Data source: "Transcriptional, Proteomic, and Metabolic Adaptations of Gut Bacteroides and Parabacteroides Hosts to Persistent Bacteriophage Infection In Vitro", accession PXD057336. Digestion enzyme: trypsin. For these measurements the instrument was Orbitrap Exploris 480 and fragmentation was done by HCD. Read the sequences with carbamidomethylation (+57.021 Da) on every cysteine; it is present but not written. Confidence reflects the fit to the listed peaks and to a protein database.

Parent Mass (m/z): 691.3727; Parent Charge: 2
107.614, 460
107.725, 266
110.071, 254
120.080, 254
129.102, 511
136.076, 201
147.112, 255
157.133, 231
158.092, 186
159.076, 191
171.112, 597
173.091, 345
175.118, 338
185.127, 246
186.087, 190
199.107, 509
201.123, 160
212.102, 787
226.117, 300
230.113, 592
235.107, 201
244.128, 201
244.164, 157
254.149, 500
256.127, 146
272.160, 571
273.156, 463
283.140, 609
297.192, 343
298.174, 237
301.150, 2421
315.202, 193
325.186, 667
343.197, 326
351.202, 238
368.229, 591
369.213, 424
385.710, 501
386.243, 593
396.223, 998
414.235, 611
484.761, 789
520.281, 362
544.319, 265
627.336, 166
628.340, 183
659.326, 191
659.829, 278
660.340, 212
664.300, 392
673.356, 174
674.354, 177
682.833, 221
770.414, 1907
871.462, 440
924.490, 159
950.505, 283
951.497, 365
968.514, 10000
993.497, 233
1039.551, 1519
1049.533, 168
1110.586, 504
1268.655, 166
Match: IGTAAPTPEQLQR [very strong]
PTMs: none
Calculated mass: 1380.7361 Da
Error: -3.8 ppm
Bonds covered: 10 of 12
From protein: tRNA dimethylallyltransferase (miaA, A0AB37M9L0)
Position in protein: 44-56
Precursor neutral mass: 1380.731 Da
Order taken from the database: Q10-Q12
Matched peaks: [(158.092, "y1-NH3"), (159.076, "int GT"), (171.112, "b2"), (173.091, "int TA"), (175.118, "y1"), (199.107, "int PT"), (212.102, "int GTA-H2O"), (226.117, "int TAA-H2O"), (230.113, "int GTA"), (244.128, "int TAA"), (244.164, "a3"), (254.149, "b3-H2O"), (272.160, "b3"), (301.150, "int GTAA"), (315.202, "a4"), (325.186, "b4-H2O"), (343.197, "b4"), (385.710, "y6++"), (396.223, "b5-H2O"), (414.235, "b5"), (484.761, "y8++"), (520.281, "y9++"), (544.319, "y4"), (673.356, "y5"), (770.414, "y6"), (871.462, "y7"), (950.505, "y8-H2O"), (968.514, "y8"), (1039.551, "y9"), (1110.586, "y10"), (1268.655, "y12")]